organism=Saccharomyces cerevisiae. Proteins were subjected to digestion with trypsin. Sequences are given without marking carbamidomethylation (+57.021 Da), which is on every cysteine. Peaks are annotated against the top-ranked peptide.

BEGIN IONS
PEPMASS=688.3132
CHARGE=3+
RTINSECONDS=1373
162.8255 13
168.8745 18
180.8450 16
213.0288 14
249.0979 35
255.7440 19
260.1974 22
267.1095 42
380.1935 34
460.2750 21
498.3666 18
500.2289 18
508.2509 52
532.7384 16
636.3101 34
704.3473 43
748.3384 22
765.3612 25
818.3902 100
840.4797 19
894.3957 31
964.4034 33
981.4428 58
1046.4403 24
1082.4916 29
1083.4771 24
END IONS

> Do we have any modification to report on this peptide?
No, none.

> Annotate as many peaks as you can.
y2 (260.1974) | y4 (460.2750) | y6 (704.3473) | y7 (818.3902) | b2 (267.1095) | b3 (380.1935) | b4 (508.2509) | b5 (636.3101) | b6 (765.3612) | b7 (894.3957) | b2-H2O (249.0979) | b8-NH3 (964.4034) | b9-H2O^2+ (532.7384)

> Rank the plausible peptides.
#1 EHIQQEESTYNDEAEIK	confident